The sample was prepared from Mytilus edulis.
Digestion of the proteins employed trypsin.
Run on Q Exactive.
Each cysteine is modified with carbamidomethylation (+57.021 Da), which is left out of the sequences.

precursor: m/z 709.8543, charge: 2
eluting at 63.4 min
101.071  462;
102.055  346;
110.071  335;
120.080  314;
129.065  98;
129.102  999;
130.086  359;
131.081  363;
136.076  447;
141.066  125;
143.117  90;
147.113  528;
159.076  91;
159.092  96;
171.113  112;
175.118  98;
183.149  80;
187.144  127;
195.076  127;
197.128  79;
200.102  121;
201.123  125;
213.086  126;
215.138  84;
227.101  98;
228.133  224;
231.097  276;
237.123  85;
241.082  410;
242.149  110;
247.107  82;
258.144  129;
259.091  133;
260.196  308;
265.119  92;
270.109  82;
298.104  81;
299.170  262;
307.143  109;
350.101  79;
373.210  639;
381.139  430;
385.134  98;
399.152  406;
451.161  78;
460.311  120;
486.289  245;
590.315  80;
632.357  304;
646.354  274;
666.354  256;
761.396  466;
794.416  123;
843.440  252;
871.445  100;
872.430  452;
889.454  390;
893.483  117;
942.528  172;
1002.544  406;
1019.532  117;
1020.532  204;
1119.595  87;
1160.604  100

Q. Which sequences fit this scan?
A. EEGTLQEGDTVLK (0.99)

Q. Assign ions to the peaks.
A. {"y1": 147.113, "y2": 260.196, "y4": 460.311, "y6": 632.357, "y7": 761.396, "y8": 889.454, "y9": 1002.544, "y11": 1160.604, "b2": 259.091, "y1-18": 129.102, "y1-17": 130.086, "y8-18": 871.445, "y8-17": 872.430, "b2-18": 241.082, "b3-18": 298.104, "b4-18": 399.152, "a1": 102.055, "a2": 231.097, "immonium Q": 101.071}